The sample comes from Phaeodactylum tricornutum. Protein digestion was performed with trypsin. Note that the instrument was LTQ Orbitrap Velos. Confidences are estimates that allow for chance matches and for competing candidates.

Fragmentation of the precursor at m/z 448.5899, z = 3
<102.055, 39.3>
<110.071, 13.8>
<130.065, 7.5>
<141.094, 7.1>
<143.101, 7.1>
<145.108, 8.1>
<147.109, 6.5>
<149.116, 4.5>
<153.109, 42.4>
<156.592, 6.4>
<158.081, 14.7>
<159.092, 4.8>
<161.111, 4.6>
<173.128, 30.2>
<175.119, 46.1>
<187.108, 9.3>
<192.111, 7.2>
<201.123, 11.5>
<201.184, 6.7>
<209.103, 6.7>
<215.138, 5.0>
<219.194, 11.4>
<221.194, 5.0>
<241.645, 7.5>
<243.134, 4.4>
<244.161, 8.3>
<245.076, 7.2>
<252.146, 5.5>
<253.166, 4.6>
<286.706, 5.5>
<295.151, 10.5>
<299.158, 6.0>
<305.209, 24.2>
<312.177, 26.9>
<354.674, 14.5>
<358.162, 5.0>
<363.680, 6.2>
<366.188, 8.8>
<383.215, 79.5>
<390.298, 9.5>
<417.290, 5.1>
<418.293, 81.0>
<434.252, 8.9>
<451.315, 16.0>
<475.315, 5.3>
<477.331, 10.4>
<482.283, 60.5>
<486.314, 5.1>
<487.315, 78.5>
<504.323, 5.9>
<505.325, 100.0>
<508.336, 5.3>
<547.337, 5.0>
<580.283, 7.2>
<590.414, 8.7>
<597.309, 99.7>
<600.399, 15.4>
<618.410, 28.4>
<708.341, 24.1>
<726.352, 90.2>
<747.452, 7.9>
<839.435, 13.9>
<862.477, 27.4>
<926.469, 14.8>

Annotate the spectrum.
102.055 (immonium E); 110.071 (immonium H); 156.592 (y2^2); 173.128 (SL-CO internal); 175.119 (y1); 192.111 (y3^2); 201.123 (SL internal); 209.103 (AH internal); 215.138 (LE-CO internal); 241.645 (y4^2); 243.134 (LE internal); 245.076 (ED internal); 295.151 (y2-NH3); 299.158 (y5^2); 312.177 (y2); 354.674 (y6-H2O^2); 358.162 (LED internal); 363.680 (y6^2); 366.188 (y3-NH3); 383.215 (y3); 390.298 (a1); 418.293 (b1); 477.331 (a2); 482.283 (y4); 487.315 (b2-H2O); 505.325 (b2); 580.283 (y5-NH3); 590.414 (a3); 597.309 (y5); 600.399 (b3-H2O); 618.410 (b3); 708.341 (y6-H2O); 726.352 (y6); 747.452 (b4); 839.435 (y7); 862.477 (b5); 926.469 (y8)

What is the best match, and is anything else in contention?
(itraq8)-LSLEDVAHR
Posterior probability: 0.99

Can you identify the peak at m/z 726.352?
The ion at m/z 726.352 is y6, corresponding to the last 6 residues (EDVAHR), charge 1+.

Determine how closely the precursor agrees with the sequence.
We calculate m/z 448.5910, so the error is -2.4 ppm.